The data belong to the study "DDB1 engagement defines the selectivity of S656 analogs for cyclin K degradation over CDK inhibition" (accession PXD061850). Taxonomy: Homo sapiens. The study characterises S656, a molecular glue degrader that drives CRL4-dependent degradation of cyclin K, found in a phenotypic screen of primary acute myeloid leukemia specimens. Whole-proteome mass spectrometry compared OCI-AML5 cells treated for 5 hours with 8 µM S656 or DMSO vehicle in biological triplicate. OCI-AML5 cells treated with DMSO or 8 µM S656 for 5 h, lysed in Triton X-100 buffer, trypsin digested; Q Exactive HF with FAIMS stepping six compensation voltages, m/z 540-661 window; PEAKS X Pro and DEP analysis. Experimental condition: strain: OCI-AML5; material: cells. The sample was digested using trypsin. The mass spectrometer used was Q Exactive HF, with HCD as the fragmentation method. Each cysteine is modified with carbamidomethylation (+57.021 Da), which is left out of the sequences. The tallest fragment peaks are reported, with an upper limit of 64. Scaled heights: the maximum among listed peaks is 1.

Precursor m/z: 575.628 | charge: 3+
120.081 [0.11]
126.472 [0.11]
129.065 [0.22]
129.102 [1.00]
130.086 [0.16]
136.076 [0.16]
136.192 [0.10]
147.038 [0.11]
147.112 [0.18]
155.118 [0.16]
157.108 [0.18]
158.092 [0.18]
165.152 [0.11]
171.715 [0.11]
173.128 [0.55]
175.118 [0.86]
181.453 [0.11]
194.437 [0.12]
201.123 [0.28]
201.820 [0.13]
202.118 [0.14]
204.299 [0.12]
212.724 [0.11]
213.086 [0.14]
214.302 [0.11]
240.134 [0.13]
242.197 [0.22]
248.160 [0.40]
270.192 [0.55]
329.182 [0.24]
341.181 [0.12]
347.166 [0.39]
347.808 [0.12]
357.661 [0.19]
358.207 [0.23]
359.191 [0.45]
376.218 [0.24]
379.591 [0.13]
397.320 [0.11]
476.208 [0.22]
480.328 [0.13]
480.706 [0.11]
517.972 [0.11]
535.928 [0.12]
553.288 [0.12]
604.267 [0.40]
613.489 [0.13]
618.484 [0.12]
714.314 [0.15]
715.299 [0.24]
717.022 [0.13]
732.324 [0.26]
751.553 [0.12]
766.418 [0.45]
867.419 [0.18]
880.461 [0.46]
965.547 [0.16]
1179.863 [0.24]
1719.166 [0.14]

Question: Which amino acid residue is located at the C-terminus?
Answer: Arginine [R].

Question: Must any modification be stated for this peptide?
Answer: None.

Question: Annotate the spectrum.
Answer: 175.118 is y1; 347.166 is y3; 476.208 is y4; 604.267 is y5; 732.324 is y6; 270.192 is b2; 480.328 is b4; 766.418 is b7; 880.461 is b8; 157.108 is y1-H2O; 158.092 is y1-NH3; 714.314 is y6-H2O; 715.299 is y6-NH3; 357.661 is y6-H2O^2+; 242.197 is a2

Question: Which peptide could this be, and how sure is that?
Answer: RIPLGNDNIQQEGDR (0.99)

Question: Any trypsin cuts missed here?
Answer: 1, located after R1.

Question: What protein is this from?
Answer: SR-related and CTD-associated factor 8 (SCAF8, Q9UPN6), residues 1000 to 1014.